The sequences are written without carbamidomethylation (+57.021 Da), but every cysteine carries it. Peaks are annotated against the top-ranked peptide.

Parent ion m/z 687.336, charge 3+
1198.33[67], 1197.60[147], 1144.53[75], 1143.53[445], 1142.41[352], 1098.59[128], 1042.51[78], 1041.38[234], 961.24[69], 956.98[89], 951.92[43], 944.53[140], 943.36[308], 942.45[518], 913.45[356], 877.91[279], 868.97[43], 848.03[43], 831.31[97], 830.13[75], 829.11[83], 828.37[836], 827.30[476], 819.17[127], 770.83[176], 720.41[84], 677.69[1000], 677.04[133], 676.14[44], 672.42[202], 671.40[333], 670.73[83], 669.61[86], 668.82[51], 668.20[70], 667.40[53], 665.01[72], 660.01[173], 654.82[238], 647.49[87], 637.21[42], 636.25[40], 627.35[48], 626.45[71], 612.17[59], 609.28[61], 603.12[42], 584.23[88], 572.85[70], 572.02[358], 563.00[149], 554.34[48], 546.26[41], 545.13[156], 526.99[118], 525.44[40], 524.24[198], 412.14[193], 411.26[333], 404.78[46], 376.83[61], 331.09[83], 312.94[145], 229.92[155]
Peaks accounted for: y2 331.09, y10²⁺ 626.45, y11²⁺ 654.82, y12²⁺ 720.41, y13²⁺ 770.83, y14²⁺ 828.37, y15²⁺ 877.91, y16²⁺ 913.45, y17²⁺ 956.98, b10²⁺ 526.99, y15-H2O²⁺ 868.97
Assignment: FSAVDTMGENTSVYINRR
Match confidence: 99%
Chemical formula: C87H138N26O30S; Intensity explained: 22%; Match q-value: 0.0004; Protein match: Fe-S cluster assembly protein SufD (C8U37_1127, A0A2T5IIV9); Residues: 224-241

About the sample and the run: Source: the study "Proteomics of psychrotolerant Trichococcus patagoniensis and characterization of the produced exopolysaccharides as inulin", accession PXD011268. The sample was sourced from Trichococcus patagoniensis. Cells lysed by French press; 40 µg protein run briefly on SDS gel, Coomassie stained, reduced and carbamidomethylated, cut into 4 slices, in-gel trypsin digestion; nanoLC–LTQ-Orbitrap XL MS/MS. Recorded for this sample: strain: DSM 18806T; material: cells; treatment: growth at 30 °C; extract: French press lysate, in-gel tryptic digest; fraction: gel slice b. Digested with trypsin. Fragmentation mode: CID. The fragment scans are low resolution (about ±0.5 m/z).